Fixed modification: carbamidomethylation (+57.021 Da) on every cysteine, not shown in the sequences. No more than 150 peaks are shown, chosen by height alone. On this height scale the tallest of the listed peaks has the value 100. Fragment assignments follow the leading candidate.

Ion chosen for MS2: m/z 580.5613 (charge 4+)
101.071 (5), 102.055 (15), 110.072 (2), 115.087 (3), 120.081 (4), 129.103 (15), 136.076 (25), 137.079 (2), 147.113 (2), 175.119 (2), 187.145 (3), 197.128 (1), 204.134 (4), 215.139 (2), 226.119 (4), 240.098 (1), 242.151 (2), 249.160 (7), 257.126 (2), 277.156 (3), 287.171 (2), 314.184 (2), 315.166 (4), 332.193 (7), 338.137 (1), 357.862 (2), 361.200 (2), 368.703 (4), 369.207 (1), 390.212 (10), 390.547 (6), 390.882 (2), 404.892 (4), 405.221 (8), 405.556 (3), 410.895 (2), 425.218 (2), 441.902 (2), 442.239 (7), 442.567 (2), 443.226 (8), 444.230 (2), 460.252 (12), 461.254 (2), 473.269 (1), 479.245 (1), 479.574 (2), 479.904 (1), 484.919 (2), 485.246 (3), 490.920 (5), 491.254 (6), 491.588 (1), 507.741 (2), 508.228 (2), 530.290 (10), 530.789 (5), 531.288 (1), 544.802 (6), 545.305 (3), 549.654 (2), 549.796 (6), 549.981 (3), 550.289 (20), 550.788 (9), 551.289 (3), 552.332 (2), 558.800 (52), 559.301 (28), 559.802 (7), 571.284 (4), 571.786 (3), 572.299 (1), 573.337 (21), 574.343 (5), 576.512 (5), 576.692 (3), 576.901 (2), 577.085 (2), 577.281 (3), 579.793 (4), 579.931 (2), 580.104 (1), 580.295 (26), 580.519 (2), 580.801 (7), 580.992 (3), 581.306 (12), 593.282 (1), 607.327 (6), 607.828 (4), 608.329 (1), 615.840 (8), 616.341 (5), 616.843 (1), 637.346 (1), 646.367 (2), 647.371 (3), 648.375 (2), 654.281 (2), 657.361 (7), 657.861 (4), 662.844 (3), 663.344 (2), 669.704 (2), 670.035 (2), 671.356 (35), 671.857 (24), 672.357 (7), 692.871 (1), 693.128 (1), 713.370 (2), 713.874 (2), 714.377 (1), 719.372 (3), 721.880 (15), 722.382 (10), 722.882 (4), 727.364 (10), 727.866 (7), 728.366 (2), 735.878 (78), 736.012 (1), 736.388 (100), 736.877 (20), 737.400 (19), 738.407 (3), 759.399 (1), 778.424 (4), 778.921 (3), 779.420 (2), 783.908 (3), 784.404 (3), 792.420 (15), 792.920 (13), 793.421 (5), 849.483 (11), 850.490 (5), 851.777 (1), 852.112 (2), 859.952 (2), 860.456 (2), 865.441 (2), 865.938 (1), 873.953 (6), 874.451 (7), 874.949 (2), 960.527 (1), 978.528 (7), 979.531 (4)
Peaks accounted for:
101.071 → immonium Q
102.055 → immonium E
129.103 → y1-H2O
136.076 → immonium Y
137.079 → immonium Y iso1
147.113 → y1
204.134 → y2
226.119 → PQ internal
242.151 → IQ internal
249.160 → IY-CO internal
257.126 → QQ internal
277.156 → IY internal
287.171 → y5(2+)
314.184 → y3-H2O
315.166 → y3-NH3
332.193 → y3
368.703 → y6(2+)
369.207 → y6(2+) iso1
405.221 → b11(3+)
405.556 → b11(3+) iso1
442.239 → y4-H2O
443.226 → y4-NH3
444.230 → y4-NH3 iso1
460.252 → y4
461.254 → y4 iso1
473.269 → b8(2+)
490.920 → b13(3+)
491.254 → b13(3+) iso1
491.588 → b13(3+) iso2
530.290 → b9(2+)
530.789 → b9(2+) iso1
531.288 → b9(2+) iso2
549.796 → b10-H2O(2+)
550.289 → b10-NH3(2+)
550.788 → b10-NH3(2+) iso1
551.289 → b10-NH3(2+) iso2
558.800 → b10(2+)
559.301 → b10(2+) iso1
559.802 → b10(2+) iso2
573.337 → y5
574.343 → y5 iso1
607.327 → b11(2+)
607.828 → b11(2+) iso1
608.329 → b11(2+) iso2
662.844 → b12-NH3(2+)
663.344 → b12-NH3(2+) iso1
671.356 → b12(2+)
671.857 → b12(2+) iso1
672.357 → b12(2+) iso2
719.372 → y6-NH3
727.364 → b13-NH3(2+)
727.866 → b13-NH3(2+) iso1
728.366 → b13-NH3(2+) iso2
735.878 → b13(2+)
783.908 → b14-NH3(2+)
784.404 → b14-NH3(2+) iso1
792.420 → b14(2+)
792.920 → b14(2+) iso1
793.421 → b14(2+) iso2
849.483 → y7
850.490 → y7 iso1
865.441 → b15-NH3(2+)
865.938 → b15-NH3(2+) iso1
873.953 → b15(2+)
874.451 → b15(2+) iso1
874.949 → b15(2+) iso2
978.528 → y8
979.531 → y8 iso1
Proposed peptide: ALRRPSYTNGPQEIYIQQGK - 0.99
Modified residues: none
Chemical formula: C102H163N31O31
Precursor mass error: +1.3 ppm
Matched intensity: 60%
Backbone bonds with an ion: 12 of 19
Precursor neutral mass: 2318.216 Da
Order taken from the database: A1-T8

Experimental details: Conditions of this sample: material: tempeh; extract: SDS lysate, S-Trap tryptic peptides. enzyme=trypsin. Fragment spectra were generated by HCD and measured on Orbitrap Exploris 480.